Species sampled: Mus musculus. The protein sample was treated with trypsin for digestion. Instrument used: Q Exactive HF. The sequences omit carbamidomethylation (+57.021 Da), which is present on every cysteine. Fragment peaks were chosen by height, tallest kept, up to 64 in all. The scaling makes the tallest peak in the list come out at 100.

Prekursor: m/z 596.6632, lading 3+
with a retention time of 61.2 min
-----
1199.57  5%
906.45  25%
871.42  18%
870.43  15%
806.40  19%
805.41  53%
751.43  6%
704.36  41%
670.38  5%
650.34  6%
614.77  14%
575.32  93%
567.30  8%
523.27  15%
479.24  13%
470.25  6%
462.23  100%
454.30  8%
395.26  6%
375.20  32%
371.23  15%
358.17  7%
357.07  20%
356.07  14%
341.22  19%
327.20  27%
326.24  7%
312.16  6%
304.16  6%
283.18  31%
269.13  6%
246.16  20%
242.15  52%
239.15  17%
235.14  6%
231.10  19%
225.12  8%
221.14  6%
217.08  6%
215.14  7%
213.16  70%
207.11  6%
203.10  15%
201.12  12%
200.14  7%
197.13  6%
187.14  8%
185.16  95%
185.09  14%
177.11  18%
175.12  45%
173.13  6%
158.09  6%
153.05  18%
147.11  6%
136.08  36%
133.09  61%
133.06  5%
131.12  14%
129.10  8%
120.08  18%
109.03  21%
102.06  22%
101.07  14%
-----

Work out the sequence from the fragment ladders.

The precursor is at m/z 596.6632, its charge is 3+, and its neutral mass is 1786.968 Da.

Series: y; read from: C-terminus; start: water plus a proton (19.018):
y1 175.12: +156.10 = R
y2 304.16: +129.04 = E
y3 375.20: +71.04 = A
y4 462.23: +87.03 = S
y5 575.32: +113.09 = L/I
y6 704.36: +129.04 = E
y7 805.41: +101.05 = T
y8 906.45: +101.04 = T
Last y -> MH+ (whole peptide): 881.53 = unidentified residues

b ions read from the N-terminal end; the starting point is a proton (1.007):
b2 213.16: +212.15 = a gap that may be L/I + V (this step gives no order)
b3 326.24: +113.08 = L/I
b4 454.30: +128.06 = Q

Joining the ladders at b 454.30 and y 906.45: 428.23 = unidentified residues

These singly charged ions give only part of the sequence: <212.15>LQ<428.23>TTELSAER. Read L as L or I.

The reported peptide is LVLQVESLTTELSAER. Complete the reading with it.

212.15 Da is LV, whose residues add up to 212.152.
428.23 Da is VESL, whose residues add up to 428.227.
Its calculated mass is 1786.968 Da, and the precursor gives 1786.968.

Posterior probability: 0.99
Interpreted peaks: 101.07 is imm Q; 102.06 is imm E; 158.09 is y_1-NH3; 173.13 is internal-SL-CO; 175.12 is y_1; 185.09 is internal-TT-H2O; 185.16 is a_2; 187.14 is internal-LT-CO; 197.13 is internal-LT-H2O; 201.12 is internal-SL; 203.10 is internal-TT; 213.16 is b_2; 215.14 is internal-LT; 217.08 is internal-ES; 231.10 is internal-TE; 242.15 is internal-LQ; 304.16 is y_2; 326.24 is b_3; 341.22 is internal-VLQ; 358.17 is y_3-NH3; 375.20 is y_3; 454.30 is b_4; 462.23 is y_4; 575.32 is y_5; 704.36 is y_6; 751.43 is b_7-H2O; 805.41 is y_7; 906.45 is y_8